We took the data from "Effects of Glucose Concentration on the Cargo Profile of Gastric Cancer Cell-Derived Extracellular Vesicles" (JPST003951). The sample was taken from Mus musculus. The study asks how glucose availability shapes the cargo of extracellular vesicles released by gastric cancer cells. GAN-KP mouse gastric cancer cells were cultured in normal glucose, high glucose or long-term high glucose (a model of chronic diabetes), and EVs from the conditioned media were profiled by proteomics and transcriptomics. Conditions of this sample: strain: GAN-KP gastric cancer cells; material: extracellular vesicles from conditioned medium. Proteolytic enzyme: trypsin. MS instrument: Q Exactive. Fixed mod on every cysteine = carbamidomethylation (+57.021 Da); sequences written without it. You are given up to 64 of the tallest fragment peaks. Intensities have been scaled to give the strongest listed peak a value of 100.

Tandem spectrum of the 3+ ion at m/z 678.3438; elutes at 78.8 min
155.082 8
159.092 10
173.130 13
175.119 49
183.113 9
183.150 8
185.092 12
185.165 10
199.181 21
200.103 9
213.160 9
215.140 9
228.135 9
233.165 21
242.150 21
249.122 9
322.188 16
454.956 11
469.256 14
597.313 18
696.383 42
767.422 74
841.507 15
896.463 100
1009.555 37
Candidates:
- QTTFEAQAFLEAVQFFR (very strong)
Formula: C95H137N23O27 | Calculated monoisotopic mass: 2032.0054 Da | Precursor mass error: +2.0 ppm | Share of listed intensity explained: 68% | Cleavages seen: 8 of 16 | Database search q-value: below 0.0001 | Source protein: Protein Niban 1 (Niban1, Q3UW53) | Residues: 204-220 | Measured neutral mass: 2032.010 Da
Identified fragments:
155.082 8 ?
159.092 10 ?
173.130 13 ?
175.119 49 y1
183.113 9 ?
183.150 8 ?
185.092 12 ?
185.165 10 ?
199.181 21 ?
200.103 9 internal AQ
213.160 9 ?
215.140 9 ?
228.135 9 internal VQ
233.165 21 ?
242.150 21 ?
249.122 9 internal TF
322.188 16 y2
454.956 11 ?
469.256 14 y3
597.313 18 y4
696.383 42 y5
767.422 74 y6
841.507 15 ?
896.463 100 y7
1009.555 37 y8